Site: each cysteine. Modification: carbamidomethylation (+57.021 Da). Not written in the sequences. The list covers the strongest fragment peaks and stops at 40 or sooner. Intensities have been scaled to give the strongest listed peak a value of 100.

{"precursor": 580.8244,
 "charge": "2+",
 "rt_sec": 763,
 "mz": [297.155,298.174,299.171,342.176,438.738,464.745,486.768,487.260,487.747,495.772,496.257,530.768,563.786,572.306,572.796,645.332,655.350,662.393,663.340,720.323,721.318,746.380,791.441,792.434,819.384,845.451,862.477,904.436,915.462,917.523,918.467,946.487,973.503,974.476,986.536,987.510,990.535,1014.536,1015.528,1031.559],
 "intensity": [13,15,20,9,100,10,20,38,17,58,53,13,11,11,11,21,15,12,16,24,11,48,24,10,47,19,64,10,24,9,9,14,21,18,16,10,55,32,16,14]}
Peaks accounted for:
* 862.477 = y7
* 495.772 = y8²⁺
* 990.535 = y8
* 487.260 = y8-NH3²⁺
* 1014.536 = b9
* 791.441 = y6
* 915.462 = b8
* 973.503 = y8-NH3
* 486.768 = y8-H2O²⁺
* 299.171 = b3
* 845.451 = y7-NH3
* 986.536 = a9
* 655.350 = b6
* 662.393 = y5
* 572.306 = parent-NH3²⁺
Interpretation: GIQAERPYVK
ID confidence: 0.99
PTMs: none | Formula: C52H85N15O15 | Calculated mass: 1159.6350 Da | Error: -0.6 ppm | Bond coverage: 7 of 9 | Protein's organism: Myxococcus xanthus | Precursor neutral mass: 1159.634 Da | Residues whose order the peaks leave open: G1-I2, P7-Y8

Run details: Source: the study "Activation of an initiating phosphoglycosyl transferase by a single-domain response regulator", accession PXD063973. The sample is from Myxococcus xanthus DK 1622. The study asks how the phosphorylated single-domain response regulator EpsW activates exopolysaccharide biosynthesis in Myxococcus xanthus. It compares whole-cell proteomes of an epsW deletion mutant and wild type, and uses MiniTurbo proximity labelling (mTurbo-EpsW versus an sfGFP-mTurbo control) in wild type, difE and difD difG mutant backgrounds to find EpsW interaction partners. Conditions of this sample: strain: DK1622 background; material: cells. Peptides were generated by digestion with trypsin. Instrument and fragmentation method: Orbitrap Exploris 480, HCD.